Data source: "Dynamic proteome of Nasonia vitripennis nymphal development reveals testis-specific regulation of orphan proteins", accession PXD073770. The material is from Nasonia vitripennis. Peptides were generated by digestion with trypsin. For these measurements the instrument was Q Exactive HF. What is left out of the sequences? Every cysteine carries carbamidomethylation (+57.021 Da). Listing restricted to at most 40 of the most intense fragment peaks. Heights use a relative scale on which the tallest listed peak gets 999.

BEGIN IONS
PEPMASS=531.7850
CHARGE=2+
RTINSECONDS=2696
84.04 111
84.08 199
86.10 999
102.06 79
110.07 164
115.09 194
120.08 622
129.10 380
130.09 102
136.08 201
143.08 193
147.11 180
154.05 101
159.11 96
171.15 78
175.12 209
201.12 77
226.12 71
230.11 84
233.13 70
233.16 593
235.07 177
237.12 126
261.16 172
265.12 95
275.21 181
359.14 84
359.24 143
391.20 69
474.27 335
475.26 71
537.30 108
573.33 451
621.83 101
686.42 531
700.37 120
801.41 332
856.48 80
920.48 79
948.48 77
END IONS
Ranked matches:
* AASM(+15.99)LVDAIR, 0.99
Calculated mass: 1061.5539 Da
Share of listed intensity explained: 43%
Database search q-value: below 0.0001
Protein: Pyruvate carboxylase (100115516, A0A7M7TEM9)
Taxon: Nasonia vitripennis
Residues whose order the peaks leave open: A8-I9
Ion assignments: 175.12 (y1) | 359.24 (y3) | 474.27 (y4) | 573.33 (y5) | 686.42 (y6) | 920.48 (y8) | 143.08 (b2) | 230.11 (b3) | 359.14 (b4-H2O) | 115.09 (a2) | 235.07 (internal SM(+15.99)) | 86.10 (L/I immonium)
Likely also present: LFTYFDKK, charge 2, m/z 531.29; its peaks: 147.11 (y1) | 261.16 (b2) | 275.21 (y2) | 537.30 (y4) | 700.37 (y5) | 801.41 (y6) | 948.48 (y7)